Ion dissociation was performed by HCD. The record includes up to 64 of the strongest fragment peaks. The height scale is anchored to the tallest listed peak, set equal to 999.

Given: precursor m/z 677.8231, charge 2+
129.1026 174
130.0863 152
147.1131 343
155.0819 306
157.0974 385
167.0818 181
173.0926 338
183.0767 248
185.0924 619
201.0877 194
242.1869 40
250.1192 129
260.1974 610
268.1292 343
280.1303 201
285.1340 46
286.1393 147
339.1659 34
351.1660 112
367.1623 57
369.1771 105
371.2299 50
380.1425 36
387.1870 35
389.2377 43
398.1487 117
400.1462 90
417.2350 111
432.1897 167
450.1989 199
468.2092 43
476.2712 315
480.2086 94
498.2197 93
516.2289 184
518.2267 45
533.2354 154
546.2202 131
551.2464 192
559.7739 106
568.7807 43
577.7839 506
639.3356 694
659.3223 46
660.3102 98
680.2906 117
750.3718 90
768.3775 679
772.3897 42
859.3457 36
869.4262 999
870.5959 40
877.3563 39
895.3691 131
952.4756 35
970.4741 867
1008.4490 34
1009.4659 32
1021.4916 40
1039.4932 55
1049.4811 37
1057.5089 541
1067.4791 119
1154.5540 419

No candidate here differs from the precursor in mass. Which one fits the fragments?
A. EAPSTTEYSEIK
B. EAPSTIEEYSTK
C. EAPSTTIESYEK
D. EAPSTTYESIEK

A - EAPSTTEYSEIK.

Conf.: 99%
Fragment matches: y1-H2O at 129.1026 | y1-NH3 at 130.0863 | y1 at 147.1131 | int(PS-CO) at 157.0974 | int(PS-H2O) at 167.0818 | a2 at 173.0926 | b2-H2O at 183.0767 | int(PS) at 185.0924 | b2 at 201.0877 | y2-H2O at 242.1869 | y2 at 260.1974 | int(PST-H2O) at 268.1292 | b3-H2O at 280.1303 | int(PST) at 286.1393 | b4-H2O at 367.1623 | y3-H2O at 371.2299 | int(EYS) at 380.1425 | int(PSTT) at 387.1870 | y3 at 389.2377 | b5-H2O at 468.2092 | y4 at 476.2712 | int(PSTTE) at 516.2289 | y10-H2O^2 at 568.7807 | y10^2 at 577.7839 | y5 at 639.3356 | y6-H2O at 750.3718 | y6 at 768.3775 | y7 at 869.4262 | y8 at 970.4741 | y9-H2O at 1039.4932 | y9 at 1057.5089 | y10 at 1154.5540